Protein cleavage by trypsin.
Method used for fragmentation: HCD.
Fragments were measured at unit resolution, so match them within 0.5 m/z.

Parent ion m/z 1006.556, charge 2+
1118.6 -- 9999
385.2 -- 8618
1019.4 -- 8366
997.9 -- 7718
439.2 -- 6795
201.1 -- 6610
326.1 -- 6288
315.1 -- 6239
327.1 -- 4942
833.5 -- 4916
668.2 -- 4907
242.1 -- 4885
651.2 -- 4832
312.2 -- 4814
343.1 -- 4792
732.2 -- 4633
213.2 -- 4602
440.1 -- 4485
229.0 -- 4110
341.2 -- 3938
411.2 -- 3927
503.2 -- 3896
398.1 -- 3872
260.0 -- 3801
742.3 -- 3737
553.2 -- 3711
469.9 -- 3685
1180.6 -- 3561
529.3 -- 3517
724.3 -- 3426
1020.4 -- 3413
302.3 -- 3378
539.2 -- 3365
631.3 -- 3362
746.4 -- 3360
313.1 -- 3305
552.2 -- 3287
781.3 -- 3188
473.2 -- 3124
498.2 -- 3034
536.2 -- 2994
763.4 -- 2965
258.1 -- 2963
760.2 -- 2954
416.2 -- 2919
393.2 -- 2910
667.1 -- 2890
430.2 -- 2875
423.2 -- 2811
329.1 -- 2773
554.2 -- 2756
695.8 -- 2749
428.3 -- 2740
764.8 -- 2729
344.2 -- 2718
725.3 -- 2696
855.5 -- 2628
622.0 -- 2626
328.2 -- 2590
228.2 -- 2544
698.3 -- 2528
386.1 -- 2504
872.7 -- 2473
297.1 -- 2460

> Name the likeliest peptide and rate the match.
* IGSASLNVPAMVM[Oxidation]NLLPLR | 95%

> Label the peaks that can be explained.
y3 = 385.2, y4 = 498.2, y7 = 872.7, b3 = 258.1, b4 = 329.1, b5 = 416.2, b6 = 529.3, y7-NH3 = 855.5, b8 or y13 2+ = 742.3, precursor-H2O 2+ = 997.9, y3 isotope = 386.1

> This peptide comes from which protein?
Dimodular nonribosomal peptide synthase (dhbF, P45745), residues 280 to 298.